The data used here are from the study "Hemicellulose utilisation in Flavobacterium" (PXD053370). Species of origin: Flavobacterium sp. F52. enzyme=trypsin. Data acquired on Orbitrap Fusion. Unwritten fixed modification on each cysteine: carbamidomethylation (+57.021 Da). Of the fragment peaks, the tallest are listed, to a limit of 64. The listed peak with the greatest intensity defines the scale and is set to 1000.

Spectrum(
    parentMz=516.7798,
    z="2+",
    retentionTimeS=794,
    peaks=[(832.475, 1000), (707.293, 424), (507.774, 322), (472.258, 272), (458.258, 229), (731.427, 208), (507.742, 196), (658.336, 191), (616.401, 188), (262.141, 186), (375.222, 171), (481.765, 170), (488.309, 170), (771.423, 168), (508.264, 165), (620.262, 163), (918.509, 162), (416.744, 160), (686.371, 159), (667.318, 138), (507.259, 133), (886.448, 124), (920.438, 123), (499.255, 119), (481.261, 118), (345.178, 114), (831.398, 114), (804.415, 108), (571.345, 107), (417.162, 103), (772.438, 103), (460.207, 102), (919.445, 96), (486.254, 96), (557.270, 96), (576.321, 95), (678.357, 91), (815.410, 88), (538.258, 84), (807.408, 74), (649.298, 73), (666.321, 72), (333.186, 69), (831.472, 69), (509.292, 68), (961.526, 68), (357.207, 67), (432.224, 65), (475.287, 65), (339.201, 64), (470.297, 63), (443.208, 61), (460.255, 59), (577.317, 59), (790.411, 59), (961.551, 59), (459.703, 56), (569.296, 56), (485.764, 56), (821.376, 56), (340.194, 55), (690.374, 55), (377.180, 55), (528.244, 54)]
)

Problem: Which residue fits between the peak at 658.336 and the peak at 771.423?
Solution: The residue mass of leucine or isoleucine (L/I) is 113.084, which matches the gap of 113.087.

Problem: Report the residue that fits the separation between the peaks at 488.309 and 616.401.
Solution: Gap: 128.092 | Match: lysine (K) | Residue mass: 128.095

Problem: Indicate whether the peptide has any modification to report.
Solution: Negative.

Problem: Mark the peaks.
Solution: 262.141: y2; 375.222: y3; 488.309: y4; 616.401: y5; 731.427: y6; 832.475: y7; 416.744: y7++; 961.526: y8; 481.261: y8++; 417.162: b4; 658.336: b6; 771.423: b7; 886.448: b8; 357.207: y3-H2O; 470.297: y4-H2O; 472.258: y8-H2O++; 507.774: p-H2O++; 508.264: p-NH3++; 345.178: internal TDK; 458.258: internal TDKI

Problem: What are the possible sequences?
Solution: AETDKIIDK
Assignment confidence: almost certain, 99%

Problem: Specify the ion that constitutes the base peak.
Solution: At m/z 832.475: y7, corresponding to the last 7 residues (TDKIIDK), charge 1+.